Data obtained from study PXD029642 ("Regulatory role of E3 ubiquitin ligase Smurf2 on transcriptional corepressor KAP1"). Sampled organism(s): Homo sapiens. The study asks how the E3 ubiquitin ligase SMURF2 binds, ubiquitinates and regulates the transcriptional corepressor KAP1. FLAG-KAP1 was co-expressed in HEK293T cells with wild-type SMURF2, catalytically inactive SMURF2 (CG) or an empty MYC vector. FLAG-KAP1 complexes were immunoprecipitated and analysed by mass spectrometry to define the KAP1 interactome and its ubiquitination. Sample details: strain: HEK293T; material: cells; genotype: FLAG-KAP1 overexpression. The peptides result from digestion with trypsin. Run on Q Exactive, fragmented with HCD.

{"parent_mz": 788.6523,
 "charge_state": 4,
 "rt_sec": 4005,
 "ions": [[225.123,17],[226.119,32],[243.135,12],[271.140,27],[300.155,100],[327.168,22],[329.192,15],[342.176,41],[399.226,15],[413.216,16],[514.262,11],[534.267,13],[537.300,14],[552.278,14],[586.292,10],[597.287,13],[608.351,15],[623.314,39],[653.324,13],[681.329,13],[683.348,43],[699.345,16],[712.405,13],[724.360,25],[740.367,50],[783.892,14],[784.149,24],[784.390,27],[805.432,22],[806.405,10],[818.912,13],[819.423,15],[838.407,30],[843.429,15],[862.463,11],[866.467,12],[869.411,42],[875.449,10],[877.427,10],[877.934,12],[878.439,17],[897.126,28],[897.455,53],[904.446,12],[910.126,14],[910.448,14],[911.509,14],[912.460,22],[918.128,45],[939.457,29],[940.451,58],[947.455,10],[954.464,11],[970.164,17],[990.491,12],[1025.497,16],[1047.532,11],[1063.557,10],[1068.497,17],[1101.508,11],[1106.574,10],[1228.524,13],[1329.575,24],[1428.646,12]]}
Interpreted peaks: y5 (623.314), y7 (838.407), y8 (939.457), precursor-17(4+) (784.390), y6 (724.360), precursor-18(4+) (784.149), y11 (1329.575), y9 (1068.497), b17(3+) (608.351), y10 (1228.524), y12 (1428.646), y19(2+) (1101.508), b16(2+) (862.463)
Putative IDs:
#1 SIGVPIK[Carbamyl]VLHEAEGHIVTC[Carbamidomethyl]ETNTGEVYR - doubtful, 20%
#2 [Carbamyl]-SIGVPIKVLHEAEGHIVTC[Carbamidomethyl]ETNTGEVYR - doubtful, 10%
#3 something else - leaning, 70%